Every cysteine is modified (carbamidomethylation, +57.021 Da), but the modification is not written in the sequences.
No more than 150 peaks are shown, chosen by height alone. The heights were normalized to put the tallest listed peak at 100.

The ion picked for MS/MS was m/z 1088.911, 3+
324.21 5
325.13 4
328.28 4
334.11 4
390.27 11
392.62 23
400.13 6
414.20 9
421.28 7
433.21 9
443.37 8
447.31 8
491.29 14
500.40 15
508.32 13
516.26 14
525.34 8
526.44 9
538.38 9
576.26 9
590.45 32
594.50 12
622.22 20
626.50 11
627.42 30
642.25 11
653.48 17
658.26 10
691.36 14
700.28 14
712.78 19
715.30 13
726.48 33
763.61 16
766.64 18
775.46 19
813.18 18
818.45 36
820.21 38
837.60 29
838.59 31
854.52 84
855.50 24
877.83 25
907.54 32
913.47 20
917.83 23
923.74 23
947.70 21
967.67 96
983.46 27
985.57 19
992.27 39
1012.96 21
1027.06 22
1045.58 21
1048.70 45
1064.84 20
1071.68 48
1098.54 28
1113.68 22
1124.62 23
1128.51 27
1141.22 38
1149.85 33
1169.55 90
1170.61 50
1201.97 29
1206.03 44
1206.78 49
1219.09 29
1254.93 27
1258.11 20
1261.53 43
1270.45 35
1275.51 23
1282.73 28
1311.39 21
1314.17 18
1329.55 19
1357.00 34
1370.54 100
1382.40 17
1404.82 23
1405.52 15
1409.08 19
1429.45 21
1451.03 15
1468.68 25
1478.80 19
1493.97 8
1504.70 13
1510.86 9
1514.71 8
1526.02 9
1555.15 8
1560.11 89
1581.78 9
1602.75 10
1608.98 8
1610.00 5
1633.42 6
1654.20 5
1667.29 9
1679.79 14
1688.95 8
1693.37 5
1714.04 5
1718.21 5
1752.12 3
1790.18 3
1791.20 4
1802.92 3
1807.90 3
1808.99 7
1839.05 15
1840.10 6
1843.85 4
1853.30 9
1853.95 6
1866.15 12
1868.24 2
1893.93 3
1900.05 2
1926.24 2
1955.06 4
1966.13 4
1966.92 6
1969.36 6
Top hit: NKSPLLLGVGEGFNVIASDALAMLQVTSEYK
Confidence: confident
Alternatives: none
Modifications: none; Molecular formula: C146H238N36O46S; Calculated monoisotopic mass: 3263.7112 Da; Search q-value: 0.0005; Protein: Glutamine--fructose-6-phosphate aminotransferase [isomerizing] (glmS, P64227); Protein positions: 175-205; Measured neutral mass: 3263.711 Da; Order taken from the database: N1-L6, G8-N14, A17-A20, S28-Y30
Peak assignments: y4 526.44; y5 627.42; y6 726.48; y7 854.52; y8 967.67; y9 1098.54; y10 1169.55; y11 1282.73; y17 1839.05; b6 653.48; b7 766.64; b15 1526.02; b15^2 763.61; b16^2 820.21; b20^2 992.27; b21^2 1048.70; b23^2 1149.85; b24^2 1206.03; b25^2 1270.45; b27^2 1370.54; b30^2 1560.11; y3-H2O 421.28; y4-H2O 508.32; y15-H2O 1608.98; b19-H2O^2 947.70; b20-NH3 1966.13; b28-H2O^2 1404.82; y28^2 or y13 1468.68; y10+i 1170.61; y15-H2O+i 1610.00; y17+i 1840.10

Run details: Sample: Staphylococcus aureus subsp. aureus str. Newman. The sample: strain: Newman; material: cells; medium: chemically defined medium without methionine; treatment: methionine addition after methionine deprivation; dose: 10 mM methionine. Digestion protease: trypsin. Expect fragment mass errors of up to 0.5 m/z.